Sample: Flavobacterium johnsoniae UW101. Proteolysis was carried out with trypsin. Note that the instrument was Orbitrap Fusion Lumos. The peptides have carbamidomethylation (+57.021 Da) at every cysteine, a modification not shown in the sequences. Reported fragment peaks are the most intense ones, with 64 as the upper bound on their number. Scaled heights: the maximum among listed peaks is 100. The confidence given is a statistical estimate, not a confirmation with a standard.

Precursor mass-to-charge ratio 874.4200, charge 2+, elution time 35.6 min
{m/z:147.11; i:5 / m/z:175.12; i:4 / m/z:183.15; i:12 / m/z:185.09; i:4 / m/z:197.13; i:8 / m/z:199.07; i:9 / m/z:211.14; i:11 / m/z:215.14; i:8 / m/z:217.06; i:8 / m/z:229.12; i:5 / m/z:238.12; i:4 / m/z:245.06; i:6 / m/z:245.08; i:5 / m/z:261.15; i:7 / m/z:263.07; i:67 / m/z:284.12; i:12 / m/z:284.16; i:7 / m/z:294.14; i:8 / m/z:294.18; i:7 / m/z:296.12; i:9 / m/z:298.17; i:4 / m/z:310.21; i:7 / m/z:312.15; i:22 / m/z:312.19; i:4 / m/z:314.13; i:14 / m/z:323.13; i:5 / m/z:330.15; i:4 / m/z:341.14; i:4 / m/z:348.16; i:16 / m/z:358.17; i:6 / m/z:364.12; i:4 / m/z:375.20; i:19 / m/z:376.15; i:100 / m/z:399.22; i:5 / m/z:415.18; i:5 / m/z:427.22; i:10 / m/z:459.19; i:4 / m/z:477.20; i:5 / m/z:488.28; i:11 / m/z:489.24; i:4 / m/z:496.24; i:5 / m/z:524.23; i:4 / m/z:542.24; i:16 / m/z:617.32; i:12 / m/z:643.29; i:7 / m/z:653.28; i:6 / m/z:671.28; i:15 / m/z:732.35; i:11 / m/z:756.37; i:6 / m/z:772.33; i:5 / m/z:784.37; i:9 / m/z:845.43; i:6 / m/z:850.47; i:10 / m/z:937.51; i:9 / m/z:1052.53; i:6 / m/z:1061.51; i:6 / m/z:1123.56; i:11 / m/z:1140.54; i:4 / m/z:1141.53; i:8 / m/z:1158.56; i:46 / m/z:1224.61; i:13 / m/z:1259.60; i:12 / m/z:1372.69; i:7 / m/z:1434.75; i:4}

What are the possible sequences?
#1 M[+15.9949]DILTPSEIDEINNK | 99%

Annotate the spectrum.
y1	147.11
internal-PS	185.09
internal-LT-H2O	197.13
b2-CH4SO	199.07
internal-LT	215.14
internal-DI	229.12
b2-H2O	245.06
internal-DE	245.08
y2	261.15
b2	263.07
internal-LTP-H2O	294.18
internal-PSE-H2O	296.12
b3-CH4SO	312.15
internal-LTP	312.19
internal-PSE	314.13
a3	348.16
y3-NH3	358.17
y3	375.20
b3	376.15
internal-LTPS	399.22
internal-TPSE	415.18
internal-PSEI	427.22
y4	488.28
b4	489.24
internal-PSEID	542.24
y5	617.32
internal-PSEIDE	671.28
y6	732.35
y7	845.43
y9	1061.51
y10-H2O	1140.54
y10-NH3	1141.53
y10	1158.56
y11	1259.60
y12	1372.69

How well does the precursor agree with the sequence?
The mass error is -5.2 ppm, as the calculated m/z is 874.4246.